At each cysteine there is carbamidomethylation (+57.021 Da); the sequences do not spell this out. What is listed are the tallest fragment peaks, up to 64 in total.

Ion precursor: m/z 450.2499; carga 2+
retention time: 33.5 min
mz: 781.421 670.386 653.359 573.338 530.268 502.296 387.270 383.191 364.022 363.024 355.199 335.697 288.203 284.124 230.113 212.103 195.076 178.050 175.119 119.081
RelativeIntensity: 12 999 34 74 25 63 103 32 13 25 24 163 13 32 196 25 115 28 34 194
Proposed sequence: TQPADVLR - 99%
Mods: none; Precursor mass error: -2.2 ppm; Cleavages seen: 6 of 7; From protein: Ropporin-1-like protein (ROPN1L, Q96C74); Location: 33-40; Protein's organism: Homo sapiens; Precursor neutral mass: 898.485 Da
Labelled peaks:
y(1)	175.119
b(2)-H2O	212.103
b(2)	230.113
internal PAD	284.124
y(2)	288.203
y(6)^2+	335.697
internal PADV	383.191
y(3)	387.270
y(4)	502.296
y(5)	573.338
y(6)-NH3	653.359
y(6)	670.386
y(7)-NH3	781.421

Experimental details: Sample origin: Homo sapiens. Proteolytic enzyme: trypsin. These are HCD spectra.